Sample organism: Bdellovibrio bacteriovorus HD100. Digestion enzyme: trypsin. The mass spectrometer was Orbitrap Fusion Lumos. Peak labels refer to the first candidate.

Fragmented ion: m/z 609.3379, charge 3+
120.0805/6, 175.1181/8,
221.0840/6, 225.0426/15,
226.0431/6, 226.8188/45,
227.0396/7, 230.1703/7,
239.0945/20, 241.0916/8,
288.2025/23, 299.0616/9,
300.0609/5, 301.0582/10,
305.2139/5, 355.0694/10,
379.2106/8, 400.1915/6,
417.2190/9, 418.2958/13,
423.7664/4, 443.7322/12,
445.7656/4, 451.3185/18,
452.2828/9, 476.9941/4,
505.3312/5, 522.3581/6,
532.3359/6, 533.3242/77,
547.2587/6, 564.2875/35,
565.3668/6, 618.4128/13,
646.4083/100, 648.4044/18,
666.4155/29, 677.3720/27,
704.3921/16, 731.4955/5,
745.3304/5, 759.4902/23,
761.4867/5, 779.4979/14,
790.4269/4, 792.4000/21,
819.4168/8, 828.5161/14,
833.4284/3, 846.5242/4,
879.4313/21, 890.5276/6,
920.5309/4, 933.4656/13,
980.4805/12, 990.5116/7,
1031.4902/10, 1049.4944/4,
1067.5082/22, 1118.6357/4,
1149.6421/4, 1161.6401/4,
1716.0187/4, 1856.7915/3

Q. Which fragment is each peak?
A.
- 175.1181: y1
- 417.2190: y3
- 564.2875: y4
- 677.3720: y5
- 792.4000: y6
- 879.4313: y7
- 980.4805: y8
- 1067.5082: y9
- 418.2958: b1
- 533.3242: b2
- 646.4083: b3
- 759.4902: b4
- 846.5242: b5
- 400.1915: y3-NH3
- 547.2587: y4-NH3
- 1049.4944: y9-H2O
- 828.5161: b5-H2O
- 505.3312: a2
- 618.4128: a3
- 731.4955: a4
- 120.0805: imm. F
- 305.2139: whole tag

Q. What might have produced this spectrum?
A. (tmtpro)-LDLLSTSDLFQNR
Assignment confidence: almost certain
Other candidates: n/a

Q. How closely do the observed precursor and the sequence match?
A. Calculated m/z: 609.3375; error: +0.7 ppm.

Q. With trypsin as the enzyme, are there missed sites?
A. Zero.

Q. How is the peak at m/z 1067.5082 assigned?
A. That's y9 at m/z 1067.5082, in other words the last 9 residues (STSDLFQNR), charge 1+.